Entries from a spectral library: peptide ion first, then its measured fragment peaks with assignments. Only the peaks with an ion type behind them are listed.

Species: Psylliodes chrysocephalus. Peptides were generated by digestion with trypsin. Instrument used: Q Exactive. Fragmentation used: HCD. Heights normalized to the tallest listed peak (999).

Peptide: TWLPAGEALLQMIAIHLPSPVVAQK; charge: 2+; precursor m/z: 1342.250
260.139=182 [a(2)]  288.134=668 [b(2)]  346.209=213 [y(3)]  401.219=150 [b(3)]  445.277=155 [y(4)]
539.282=262 [int. PAGEAL]  641.401=198 [y(6)]  755.371=76 [b(7)]  808.394=75 [b(8)-H2O]  825.483=866 [y(8)]
921.476=87 [b(9)-H2O]  938.567=298 [y(9)]  939.499=127 [b(9)]  1052.575=84 [b(10)]  1075.625=503 [y(10)]
1133.630=80 [y(22)-NH3 2+]  1142.151=999 [y(22) 2+]  1188.711=237 [y(11)]  1259.746=402 [y(12)]  1311.680=88 [b(12)]
1372.830=235 [y(13)]  1503.875=271 [y(14)]  1631.933=255 [y(15)]  1745.017=281 [y(16)]  1858.113=116 [y(17)]
1859.047=225 [b(17)]  1929.141=125 [y(18)]
ID confidence: secure, 99%

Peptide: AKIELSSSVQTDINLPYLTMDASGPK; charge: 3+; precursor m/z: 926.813
200.140=93 [b(2)]  201.123=29 [int. LS]  228.135=74 [int. VQ]  233.128=102 [int. PY-CO]  244.165=28 [y(2)]
261.123=80 [int. PY]  343.162=58 [int. DIN]  374.207=28 [int. LPY]  388.219=29 [y(4)]  442.265=26 [b(4)]
444.208=26 [int. VQTD]  459.259=60 [y(5)]  555.352=81 [b(5)]  574.286=80 [y(6)]  581.287=23 [y(11)-H2O 2+]
590.289=292 [y(11) 2+]  630.333=113 [b(12) 2+]  646.831=52 [y(12) 2+]  705.322=68 [y(7)]  743.887=30 [b(14) 2+]
800.443=98 [b(15) 2+]  806.372=202 [y(8)]  816.446=24 [b(8)]  915.504=73 [b(9)]  919.459=174 [y(9)]
921.475=29 [b(17)-H2O 2+]  1025.559=27 [b(10)-H2O]  1043.575=72 [b(10)]  1082.519=131 [y(10)]  1179.571=999 [y(11)]
1259.647=132 [b(12)]  1292.662=55 [y(12)]  1406.701=121 [y(13)]  1486.773=73 [b(14)]  1599.840=96 [b(15)]
ID confidence: secure, 99%

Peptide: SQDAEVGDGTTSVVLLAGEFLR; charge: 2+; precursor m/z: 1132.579
175.119=84 [y(1)]  185.165=41 [int. VL-CO]  187.071=69 [int. DA]  201.088=42 [int. AE]  213.160=33 [int. VL]
216.098=217 [b(2)]  244.093=42 [int. QD]  300.156=30 [int. AEV]  313.114=34 [b(3)-H2O]  314.097=58 [b(3)-NH3]
316.114=210 [int. DAE]  331.125=318 [b(3)]  374.166=36 [a(4)]  384.148=44 [b(4)-H2O]  385.132=77 [b(4)-NH3]
402.162=209 [b(4)]  415.184=106 [int. DAEV]  435.271=87 [y(3)]  503.210=53 [a(5)]  513.192=168 [b(5)-H2O]
514.182=53 [b(5)-NH3]  531.205=353 [b(5)]  564.319=38 [y(4)]  602.277=63 [a(6)]  612.260=81 [b(6)-H2O]
613.246=48 [b(6)-NH3]  621.336=314 [y(5)]  630.273=172 [b(6)]  687.300=29 [b(7)]  692.373=441 [y(6)]
802.314=38 [b(8)]  805.457=307 [y(7)]  918.543=347 [y(8)]  942.386=30 [b(10)-H2O]  960.392=38 [b(10)]
1017.612=336 [y(9)]  1116.681=114 [y(10)]  1203.713=193 [y(11)]  1304.760=243 [y(12)]  1405.803=114 [y(13)]
1444.808=29 [y(14)-H2O]  1462.828=350 [y(14)]  1577.853=168 [y(15)]  1616.864=62 [y(16)-H2O]  1634.875=999 [y(16)]
1733.944=360 [y(17)]  1863.003=124 [y(18)]  1934.014=33 [y(19)]
ID confidence: secure, 99%

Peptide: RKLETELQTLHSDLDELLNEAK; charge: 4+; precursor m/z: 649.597
218.150=372 [y(2)]  228.135=102 [int. LN]  231.096=93 [int. ET]  244.093=146 [int. NE]  245.077=109 [int. DE]
287.663=96 [y(5) 2+]  305.687=132 [b(5)-H2O 2+]  314.692=95 [b(5) 2+]  329.182=142 [y(3)-H2O]  347.191=144 [y(3)]
370.208=143 [b(6)-H2O 2+]  379.214=253 [b(6) 2+]  426.751=91 [b(7)-H2O 2+]  435.757=189 [b(7) 2+]  444.208=107 [y(4)-NH3]
461.236=618 [y(4)]  499.786=112 [b(8) 2+]  509.324=84 [b(4)-H2O]  517.942=277 [b(13) 3+]  527.332=207 [b(4)]
541.302=96 [b(9)-H2O 2+]  574.320=999 [y(5)]  593.980=313 [b(15) 3+]  636.994=94 [b(16) 3+]  645.096=144 [p-H2O 4+]
645.344=271 [p-NH3 4+]  645.593=265 [p-NH3 4+ 13C]  675.380=161 [b(11) 2+]  687.405=420 [y(6)]  692.341=169 [y(12) 2+]
757.422=329 [b(6)]  776.410=356 [b(13) 2+]  799.411=164 [y(14) 2+]  816.448=222 [y(7)]  832.954=165 [b(14) 2+]
854.435=130 [y(15)-H2O 2+]  854.928=315 [y(15)-NH3 2+]  863.439=120 [y(15) 2+]  870.505=129 [b(7)]  881.457=118 [b(15)-H2O 2+]
890.465=659 [b(15) 2+]  919.978=161 [y(16) 2+]  920.478=204 [y(16) 2+ 13C]  931.473=216 [y(8)]  945.984=194 [b(16)-H2O 2+]
954.989=930 [b(16) 2+]  1003.013=84 [b(17)-NH3 2+]  1011.531=247 [b(17) 2+]  1246.619=208 [y(11)]
ID confidence: secure, 99%

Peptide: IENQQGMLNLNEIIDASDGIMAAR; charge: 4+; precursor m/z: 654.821
215.139=121 [a(2)]  243.134=116 [b(2)]  246.156=80 [y(2)]  317.192=310 [y(3)]  357.178=209 [b(3)]
448.233=999 [y(4)]  471.220=80 [int. NLNE]  561.317=131 [y(5)]  613.293=115 [b(5)]  618.339=408 [y(6)]
670.312=93 [b(6)]  733.368=259 [y(7)]  784.324=108 [b(7)-NH3]  801.359=146 [b(7)]  802.378=94 [y(8)-H2O]
820.398=209 [y(8)]  891.434=149 [y(9)]  1006.465=211 [y(10)]  1028.479=90 [b(9)]  1119.543=154 [y(11)]
ID confidence: secure, 99%